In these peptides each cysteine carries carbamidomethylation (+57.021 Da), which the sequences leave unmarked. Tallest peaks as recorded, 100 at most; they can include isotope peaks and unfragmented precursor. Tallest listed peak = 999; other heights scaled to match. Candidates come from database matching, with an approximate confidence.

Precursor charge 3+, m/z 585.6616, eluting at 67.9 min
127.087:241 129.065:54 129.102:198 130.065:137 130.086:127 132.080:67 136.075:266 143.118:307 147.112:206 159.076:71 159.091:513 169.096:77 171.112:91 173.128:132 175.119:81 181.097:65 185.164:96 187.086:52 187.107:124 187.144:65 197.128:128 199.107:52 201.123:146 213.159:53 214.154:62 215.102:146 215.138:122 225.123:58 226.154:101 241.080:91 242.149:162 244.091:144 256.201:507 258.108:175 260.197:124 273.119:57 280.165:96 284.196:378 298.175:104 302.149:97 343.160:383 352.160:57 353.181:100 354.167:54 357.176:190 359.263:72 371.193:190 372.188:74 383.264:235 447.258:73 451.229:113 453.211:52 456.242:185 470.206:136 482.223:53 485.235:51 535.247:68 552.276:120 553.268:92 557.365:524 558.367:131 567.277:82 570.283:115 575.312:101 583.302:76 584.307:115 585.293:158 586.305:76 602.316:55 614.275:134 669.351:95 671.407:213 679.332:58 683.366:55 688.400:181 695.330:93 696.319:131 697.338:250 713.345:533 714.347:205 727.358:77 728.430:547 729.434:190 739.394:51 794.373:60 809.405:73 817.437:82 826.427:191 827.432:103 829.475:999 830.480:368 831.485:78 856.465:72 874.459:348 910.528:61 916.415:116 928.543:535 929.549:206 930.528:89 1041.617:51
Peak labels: 147.112 (y1) | 260.197 (y2) | 359.263 (y3) | 557.365 (y5) | 671.407 (y6) | 728.430 (y7) | 829.475 (y8) | 928.543 (y9) | 1041.617 (y10) | 215.102 (b2) | 343.160 (b3) | 456.242 (b4) | 713.345 (b6) | 826.427 (b7) | 129.102 (y1-H2O) | 130.086 (y1-NH3) | 910.528 (y9-H2O) | 567.277 (b5-NH3) | 695.330 (b6-H2O) | 696.319 (b6-NH3) | 809.405 (b7-NH3) | 187.107 (a2) | 273.119 (int. TGN) | 280.165 (int. PTV-H2O) | 298.175 (int. PTV) | 353.181 (int. IQE-H2O) | 357.176 (int. DQI) | 371.193 (int. IQE) | 372.188 (int. VTGN) | 485.235 (int. DQIQ) | 558.367 (y5 13C) | 714.347 (b6 13C) | 729.434 (y7 13C) | 827.432 (b7 13C) | 830.480 (y8 13C) | 831.485 (y8 13C2) | 929.549 (y9 13C)
Rank 1: VDQIQEIVTGNPTVIK via the M+1 peak (confidence 90%)
Mods: none; Molecular formula: C77H132N20O26; Bond coverage: 12 of 15; Precursor neutral mass: 1753.963 Da (M+1 peak); Order taken from the database: V1-D2, Q5-E6, P12-T13

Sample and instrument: Derived from Homo sapiens. Sample details: material: lung tissue; clinical group: adjacent non-malignant lung tissue; method: nanoLC-MS/MS, Q Exactive Plus, data-dependent, label-free. Digested with trypsin. Frag. method: HCD.